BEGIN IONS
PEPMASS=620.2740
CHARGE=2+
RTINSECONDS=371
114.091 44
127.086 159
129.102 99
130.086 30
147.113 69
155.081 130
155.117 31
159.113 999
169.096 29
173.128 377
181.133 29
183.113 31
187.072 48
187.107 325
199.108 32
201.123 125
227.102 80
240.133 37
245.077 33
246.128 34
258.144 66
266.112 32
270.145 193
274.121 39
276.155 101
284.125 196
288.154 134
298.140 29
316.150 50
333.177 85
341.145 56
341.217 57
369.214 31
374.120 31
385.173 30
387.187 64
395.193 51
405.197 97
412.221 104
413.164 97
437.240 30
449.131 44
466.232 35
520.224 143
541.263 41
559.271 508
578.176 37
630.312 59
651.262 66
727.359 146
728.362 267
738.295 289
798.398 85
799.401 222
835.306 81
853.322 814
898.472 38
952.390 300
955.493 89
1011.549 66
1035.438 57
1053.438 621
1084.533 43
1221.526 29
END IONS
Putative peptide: SVTVDSMDEEK - very strong
Formula: C49H82N12O23S
Error: -0.2 ppm
Explained intensity: 63%
Bond coverage: 9 of 10
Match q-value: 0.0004
Residues the ladder does not order: S1-V2
Ion assignments: 147.11 is y1, 276.16 is y2, 405.20 is y3, 520.22 is y4, 651.26 is y5, 738.30 is y6, 853.32 is y7, 952.39 is y8, 1053.44 is y9, 187.11 is b2, 288.15 is b3, 129.10 is y1-18, 130.09 is y1-17, 258.14 is y2-18, 387.19 is y3-18, 835.31 is y7-18, 169.10 is b2-18, 270.15 is b3-18, 369.21 is b4-18, 159.11 is a2, 173.13 is VT-28 internal, 183.11 is VT-18 internal, 201.12 is VT internal, 245.08 is DE internal, 298.14 is TVD-18 internal, 316.15 is TVD internal, 374.12 is DEE internal, 449.13 is DSMD internal

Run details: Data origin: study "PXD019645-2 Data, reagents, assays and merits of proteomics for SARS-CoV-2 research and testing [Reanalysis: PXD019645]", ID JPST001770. Protein digestion was performed with trypsin. The mass spectrometer used for acquisition was Orbitrap Fusion Lumos.